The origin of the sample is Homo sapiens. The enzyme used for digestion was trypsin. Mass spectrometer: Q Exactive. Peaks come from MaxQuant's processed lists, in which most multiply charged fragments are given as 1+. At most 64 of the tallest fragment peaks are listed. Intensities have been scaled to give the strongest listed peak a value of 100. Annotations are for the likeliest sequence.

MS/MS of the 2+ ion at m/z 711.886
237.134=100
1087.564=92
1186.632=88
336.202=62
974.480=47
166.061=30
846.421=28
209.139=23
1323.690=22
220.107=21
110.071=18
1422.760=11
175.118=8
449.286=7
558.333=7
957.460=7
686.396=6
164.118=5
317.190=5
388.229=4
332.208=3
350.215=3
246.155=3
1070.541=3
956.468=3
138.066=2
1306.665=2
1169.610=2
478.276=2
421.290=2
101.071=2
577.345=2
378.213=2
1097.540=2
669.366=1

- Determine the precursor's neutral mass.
  1421.757 Da = 2 × (m/z − 1.00728).

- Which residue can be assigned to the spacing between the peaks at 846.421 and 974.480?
  That is a gap of 128.059, so it matches glutamine (Q) (residue mass 128.059).

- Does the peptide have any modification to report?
  Yes, report carbamidomethylation on C6.

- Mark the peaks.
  [(175.118, "y1 +R"), (246.155, "y2 +A"), (317.190, "y3 +A"), (388.229, "y4 +A"), (558.333, "y6 +GL"), (686.396, "y7 +Q"), (846.421, "y8 +C(cam)"), (974.480, "y9 +Q"), (1087.564, "y10 +I"), (1186.632, "y11 +V"), (1323.690, "y12 +H"), (237.134, "b2 +VH"), (336.202, "b3 +V"), (449.286, "b4 +I"), (577.345, "b5 +Q"), (669.366, "y7-NH3"), (957.460, "y9-NH3"), (1070.541, "y10-NH3"), (1169.610, "y11-NH3"), (1306.665, "y12-NH3"), (209.139, "a2"), (421.290, "a4"), (1422.760, "precursor"), (350.215, "internal HVI"), (478.276, "internal HVIQ"), (101.071, "imm Q"), (110.071, "imm H")]

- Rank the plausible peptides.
  VHVIQC(cam)QGLAAAR (99%)

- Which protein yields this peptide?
  Synaptotagmin-like protein 1 (SYTL1, Q8IYJ3), residues 285 to 297.

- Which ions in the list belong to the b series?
  b2, b3, b4 and b5.

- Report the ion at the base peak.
  The peak at m/z 237.134 belongs to b2, i.e. the first 2 residues (VH), charge 1+.